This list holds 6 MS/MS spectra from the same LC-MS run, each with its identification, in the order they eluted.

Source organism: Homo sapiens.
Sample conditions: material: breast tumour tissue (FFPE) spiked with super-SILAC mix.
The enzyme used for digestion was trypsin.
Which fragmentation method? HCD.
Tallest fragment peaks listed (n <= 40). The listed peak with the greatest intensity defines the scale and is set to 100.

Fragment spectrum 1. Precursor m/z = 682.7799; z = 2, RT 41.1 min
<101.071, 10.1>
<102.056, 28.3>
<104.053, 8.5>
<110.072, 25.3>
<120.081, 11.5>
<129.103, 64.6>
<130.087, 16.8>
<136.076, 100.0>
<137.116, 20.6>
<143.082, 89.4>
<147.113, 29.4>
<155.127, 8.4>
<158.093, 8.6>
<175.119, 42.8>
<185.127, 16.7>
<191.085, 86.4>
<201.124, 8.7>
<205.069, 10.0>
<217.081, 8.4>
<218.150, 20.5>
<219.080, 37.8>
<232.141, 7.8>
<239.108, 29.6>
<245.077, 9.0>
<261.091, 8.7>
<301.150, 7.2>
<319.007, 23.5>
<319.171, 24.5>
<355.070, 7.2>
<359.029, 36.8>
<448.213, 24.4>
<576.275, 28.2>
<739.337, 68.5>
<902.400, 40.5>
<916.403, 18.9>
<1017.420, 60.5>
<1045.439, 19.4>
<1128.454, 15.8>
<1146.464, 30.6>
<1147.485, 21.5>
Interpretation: SMEN[+0.9840]YYQESGR [very strong, 99%]
Formula: C56H81N15O23S
Assigned peaks:
<101.071, 10.1> <imm. Q>
<102.056, 28.3> <imm. E>
<104.053, 8.5> <imm. M>
<110.072, 25.3> <?>
<120.081, 11.5> <?>
<129.103, 64.6> <?>
<130.087, 16.8> <?>
<136.076, 100.0> <imm. Y>
<137.116, 20.6> <?>
<143.082, 89.4> <?>
<147.113, 29.4> <?>
<155.127, 8.4> <?>
<158.093, 8.6> <y1-NH3>
<175.119, 42.8> <y1>
<185.127, 16.7> <?>
<191.085, 86.4> <a2>
<201.124, 8.7> <?>
<205.069, 10.0> <?>
<217.081, 8.4> <int. ES>
<218.150, 20.5> <?>
<219.080, 37.8> <b2>
<232.141, 7.8> <y2>
<239.108, 29.6> <?>
<245.077, 9.0> <int. EN[+0.9840]>
<261.091, 8.7> <int. ME>
<301.150, 7.2> <?>
<319.007, 23.5> <?>
<319.171, 24.5> <y3>
<355.070, 7.2> <?>
<359.029, 36.8> <?>
<448.213, 24.4> <y4>
<576.275, 28.2> <y5>
<739.337, 68.5> <y6>
<902.400, 40.5> <y7>
<916.403, 18.9> <?>
<1017.420, 60.5> <y8>
<1045.439, 19.4> <?>
<1128.454, 15.8> <y9-H2O>
<1146.464, 30.6> <y9>
<1147.485, 21.5> <?>

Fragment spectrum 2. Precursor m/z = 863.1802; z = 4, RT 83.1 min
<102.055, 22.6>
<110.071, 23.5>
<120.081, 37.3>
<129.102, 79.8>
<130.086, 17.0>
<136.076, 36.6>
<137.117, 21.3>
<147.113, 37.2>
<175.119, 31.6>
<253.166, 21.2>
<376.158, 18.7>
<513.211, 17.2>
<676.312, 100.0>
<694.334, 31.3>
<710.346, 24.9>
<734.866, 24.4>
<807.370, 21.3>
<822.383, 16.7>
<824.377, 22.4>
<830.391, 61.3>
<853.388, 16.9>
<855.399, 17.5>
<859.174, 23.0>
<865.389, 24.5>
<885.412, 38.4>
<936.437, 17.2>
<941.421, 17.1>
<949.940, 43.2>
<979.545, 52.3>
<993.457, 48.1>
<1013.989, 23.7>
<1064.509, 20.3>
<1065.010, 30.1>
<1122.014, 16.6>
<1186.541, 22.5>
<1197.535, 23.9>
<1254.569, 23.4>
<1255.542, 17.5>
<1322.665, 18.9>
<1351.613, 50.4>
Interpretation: LRPGALGGAADVEDTKEGEDEAKRYQEFQNR [strong, 90%]
Formula: C145H229N45O53
Assigned peaks:
<102.055, 22.6> <imm. E>
<110.071, 23.5> <?>
<120.081, 37.3> <imm. F>
<129.102, 79.8> <?>
<130.086, 17.0> <?>
<136.076, 36.6> <imm. Y>
<137.117, 21.3> <?>
<147.113, 37.2> <?>
<175.119, 31.6> <y1>
<253.166, 21.2> <b2-NH3>
<376.158, 18.7> <?>
<513.211, 17.2> <?>
<676.312, 100.0> <y16³⁺>
<694.334, 31.3> <?>
<710.346, 24.9> <?>
<734.866, 24.4> <y11²⁺>
<807.370, 21.3> <?>
<822.383, 16.7> <?>
<824.377, 22.4> <y20³⁺>
<830.391, 61.3> <?>
<853.388, 16.9> <?>
<855.399, 17.5> <?>
<859.174, 23.0> <?>
<865.389, 24.5> <?>
<885.412, 38.4> <y14²⁺>
<936.437, 17.2> <?>
<941.421, 17.1> <y15-NH3²⁺>
<949.940, 43.2> <y15²⁺>
<979.545, 52.3> <b11>
<993.457, 48.1> <?>
<1013.989, 23.7> <y16²⁺>
<1064.509, 20.3> <y17²⁺>
<1065.010, 30.1> <y17²⁺ 13C>
<1122.014, 16.6> <y18²⁺>
<1186.541, 22.5> <y19²⁺>
<1197.535, 23.9> <?>
<1254.569, 23.4> <?>
<1255.542, 17.5> <?>
<1322.665, 18.9> <b14>
<1351.613, 50.4> <?>

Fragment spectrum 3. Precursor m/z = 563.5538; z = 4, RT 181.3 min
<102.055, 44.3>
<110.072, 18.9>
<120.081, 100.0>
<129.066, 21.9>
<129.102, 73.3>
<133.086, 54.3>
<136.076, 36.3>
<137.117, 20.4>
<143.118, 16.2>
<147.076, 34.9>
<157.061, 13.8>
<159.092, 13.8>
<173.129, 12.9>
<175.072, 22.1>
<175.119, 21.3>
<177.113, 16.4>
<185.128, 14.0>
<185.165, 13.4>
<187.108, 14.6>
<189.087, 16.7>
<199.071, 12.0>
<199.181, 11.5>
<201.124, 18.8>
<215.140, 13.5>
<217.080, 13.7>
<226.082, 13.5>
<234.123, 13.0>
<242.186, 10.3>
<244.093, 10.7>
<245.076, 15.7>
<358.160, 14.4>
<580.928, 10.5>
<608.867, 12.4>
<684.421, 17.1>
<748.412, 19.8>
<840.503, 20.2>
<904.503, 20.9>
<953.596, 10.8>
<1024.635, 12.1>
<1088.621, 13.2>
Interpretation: SSENFDELLKALGVNAM[+15.9949]LRK [strong, 90%]
Formula: C97H163N27O32S
Assigned peaks:
<102.055, 44.3> <imm. E>
<110.072, 18.9> <?>
<120.081, 100.0> <imm. F>
<129.066, 21.9> <?>
<129.102, 73.3> <y1-H2O>
<133.086, 54.3> <?>
<136.076, 36.3> <?>
<137.117, 20.4> <?>
<143.118, 16.2> <?>
<147.076, 34.9> <a2>
<157.061, 13.8> <b2-H2O>
<159.092, 13.8> <?>
<173.129, 12.9> <?>
<175.072, 22.1> <b2>
<175.119, 21.3> <?>
<177.113, 16.4> <?>
<185.128, 14.0> <?>
<185.165, 13.4> <?>
<187.108, 14.6> <?>
<189.087, 16.7> <?>
<199.071, 12.0> <?>
<199.181, 11.5> <?>
<201.124, 18.8> <?>
<215.140, 13.5> <?>
<217.080, 13.7> <?>
<226.082, 13.5> <?>
<234.123, 13.0> <?>
<242.186, 10.3> <?>
<244.093, 10.7> <?>
<245.076, 15.7> <?>
<358.160, 14.4> <int. DEL>
<580.928, 10.5> <?>
<608.867, 12.4> <y11²⁺>
<684.421, 17.1> <?>
<748.412, 19.8> <y6>
<840.503, 20.2> <y8-CH4SO>
<904.503, 20.9> <y8>
<953.596, 10.8> <y9-CH4SO>
<1024.635, 12.1> <?>
<1088.621, 13.2> <y10>

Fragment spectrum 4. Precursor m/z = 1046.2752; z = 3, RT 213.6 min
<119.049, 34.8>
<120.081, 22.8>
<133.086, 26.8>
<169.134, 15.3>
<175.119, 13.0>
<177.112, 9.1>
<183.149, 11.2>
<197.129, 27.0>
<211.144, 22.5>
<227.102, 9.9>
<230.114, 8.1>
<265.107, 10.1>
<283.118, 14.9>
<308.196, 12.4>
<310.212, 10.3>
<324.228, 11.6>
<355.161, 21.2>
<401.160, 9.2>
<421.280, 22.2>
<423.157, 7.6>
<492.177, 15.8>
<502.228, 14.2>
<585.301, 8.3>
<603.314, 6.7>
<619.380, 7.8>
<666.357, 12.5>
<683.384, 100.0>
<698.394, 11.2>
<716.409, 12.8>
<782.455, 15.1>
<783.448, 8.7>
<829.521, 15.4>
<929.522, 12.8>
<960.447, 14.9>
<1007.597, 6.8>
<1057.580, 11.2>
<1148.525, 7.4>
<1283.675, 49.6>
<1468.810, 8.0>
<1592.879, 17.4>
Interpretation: FSSAPLIPLPTPPIIPVLPQ[+0.9840]QFVPPTNVR [strong, 85%]
Formula: C151H238N34O38
Assigned peaks:
<119.049, 34.8> <?>
<120.081, 22.8> <imm. F>
<133.086, 26.8> <?>
<169.134, 15.3> <int. PV-CO>
<175.119, 13.0> <y1>
<177.112, 9.1> <?>
<183.149, 11.2> <int. PL-CO>
<197.129, 27.0> <int. PV>
<211.144, 22.5> <int. PL>
<227.102, 9.9> <int. PQ[+0.9840]>
<230.114, 8.1> <?>
<265.107, 10.1> <?>
<283.118, 14.9> <?>
<308.196, 12.4> <int. PLP>
<310.212, 10.3> <int. IPV>
<324.228, 11.6> <int. PLI>
<355.161, 21.2> <int. PQ[+0.9840]Q>
<401.160, 9.2> <?>
<421.280, 22.2> <int. PLIP>
<423.157, 7.6> <?>
<492.177, 15.8> <?>
<502.228, 14.2> <int. PQ[+0.9840]QF>
<585.301, 8.3> <b6-H2O>
<603.314, 6.7> <b6>
<619.380, 7.8> <int. PTPPII>
<666.357, 12.5> <y6-NH3>
<683.384, 100.0> <y6>
<698.394, 11.2> <b7-H2O>
<716.409, 12.8> <?>
<782.455, 15.1> <y7>
<783.448, 8.7> <?>
<829.521, 15.4> <?>
<929.522, 12.8> <y8>
<960.447, 14.9> <?>
<1007.597, 6.8> <?>
<1057.580, 11.2> <y9>
<1148.525, 7.4> <?>
<1283.675, 49.6> <y11>
<1468.810, 8.0> <?>
<1592.879, 17.4> <y14>

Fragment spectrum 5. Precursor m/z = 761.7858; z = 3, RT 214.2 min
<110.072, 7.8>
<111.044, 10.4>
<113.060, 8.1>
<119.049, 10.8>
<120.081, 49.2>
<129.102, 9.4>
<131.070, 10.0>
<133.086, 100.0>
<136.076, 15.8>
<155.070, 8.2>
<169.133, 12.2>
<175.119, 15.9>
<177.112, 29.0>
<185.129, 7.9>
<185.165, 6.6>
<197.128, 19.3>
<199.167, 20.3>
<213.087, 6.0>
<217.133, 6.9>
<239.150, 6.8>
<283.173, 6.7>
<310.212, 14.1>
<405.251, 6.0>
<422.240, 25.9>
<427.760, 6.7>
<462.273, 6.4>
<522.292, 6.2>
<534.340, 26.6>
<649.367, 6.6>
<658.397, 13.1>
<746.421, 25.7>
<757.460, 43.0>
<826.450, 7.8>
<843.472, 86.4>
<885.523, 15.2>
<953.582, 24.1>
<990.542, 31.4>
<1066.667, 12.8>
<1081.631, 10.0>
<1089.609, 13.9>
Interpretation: GAPPPLGPVVPVLVFPPDLVFR [strong, 90%]
Formula: C113H175N25O25
Assigned peaks:
<110.072, 7.8> <?>
<111.044, 10.4> <?>
<113.060, 8.1> <?>
<119.049, 10.8> <?>
<120.081, 49.2> <imm. F>
<129.102, 9.4> <?>
<131.070, 10.0> <?>
<133.086, 100.0> <?>
<136.076, 15.8> <?>
<155.070, 8.2> <?>
<169.133, 12.2> <int. PV-CO>
<175.119, 15.9> <y1>
<177.112, 29.0> <?>
<185.129, 7.9> <?>
<185.165, 6.6> <?>
<197.128, 19.3> <int. PV>
<199.167, 20.3> <?>
<213.087, 6.0> <int. PD>
<217.133, 6.9> <?>
<239.150, 6.8> <?>
<283.173, 6.7> <?>
<310.212, 14.1> <int. PVL>
<405.251, 6.0> <int. PPPL>
<422.240, 25.9> <y7²⁺>
<427.760, 6.7> <?>
<462.273, 6.4> <int. PPPLG>
<522.292, 6.2> <int. PPDLV>
<534.340, 26.6> <y4>
<649.367, 6.6> <y5>
<658.397, 13.1> <?>
<746.421, 25.7> <y6>
<757.460, 43.0> <?>
<826.450, 7.8> <y7-NH3>
<843.472, 86.4> <y7>
<885.523, 15.2> <b10>
<953.582, 24.1> <?>
<990.542, 31.4> <y8>
<1066.667, 12.8> <?>
<1081.631, 10.0> <b12>
<1089.609, 13.9> <y9>

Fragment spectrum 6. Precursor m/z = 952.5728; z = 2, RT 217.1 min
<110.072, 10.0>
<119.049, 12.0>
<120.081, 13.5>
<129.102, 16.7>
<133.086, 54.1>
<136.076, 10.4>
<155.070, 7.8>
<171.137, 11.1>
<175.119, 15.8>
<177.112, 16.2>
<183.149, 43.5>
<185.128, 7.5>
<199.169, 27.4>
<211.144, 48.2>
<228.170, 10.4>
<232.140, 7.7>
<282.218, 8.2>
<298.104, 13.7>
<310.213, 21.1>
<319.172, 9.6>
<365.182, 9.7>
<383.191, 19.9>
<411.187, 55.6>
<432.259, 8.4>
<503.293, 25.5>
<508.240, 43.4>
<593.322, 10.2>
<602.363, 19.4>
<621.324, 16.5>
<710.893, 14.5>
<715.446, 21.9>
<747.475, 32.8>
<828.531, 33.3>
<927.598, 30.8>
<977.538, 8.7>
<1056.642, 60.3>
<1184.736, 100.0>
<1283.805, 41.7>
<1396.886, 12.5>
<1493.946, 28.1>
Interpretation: [-17.0265]-QGELPLVKEVLLVALGSR [very strong, 99%]
Formula: C87H150N22O25
Assigned peaks:
<110.072, 10.0> <?>
<119.049, 12.0> <?>
<120.081, 13.5> <?>
<129.102, 16.7> <?>
<133.086, 54.1> <?>
<136.076, 10.4> <?>
<155.070, 7.8> <?>
<171.137, 11.1> <?>
<175.119, 15.8> <y1>
<177.112, 16.2> <?>
<183.149, 43.5> <int. LP-CO>
<185.128, 7.5> <int. AL>
<199.169, 27.4> <?>
<211.144, 48.2> <int. LP>
<228.170, 10.4> <int. VK>
<232.140, 7.7> <?>
<282.218, 8.2> <?>
<298.104, 13.7> <b3>
<310.213, 21.1> <int. PLV>
<319.172, 9.6> <y3>
<365.182, 9.7> <?>
<383.191, 19.9> <a4>
<411.187, 55.6> <b4>
<432.259, 8.4> <y4>
<503.293, 25.5> <y5>
<508.240, 43.4> <b5>
<593.322, 10.2> <?>
<602.363, 19.4> <y6>
<621.324, 16.5> <b6>
<710.893, 14.5> <?>
<715.446, 21.9> <y7>
<747.475, 32.8> <y14²⁺>
<828.531, 33.3> <y8>
<927.598, 30.8> <y9>
<977.538, 8.7> <b9>
<1056.642, 60.3> <y10>
<1184.736, 100.0> <y11>
<1283.805, 41.7> <y12>
<1396.886, 12.5> <y13>
<1493.946, 28.1> <y14>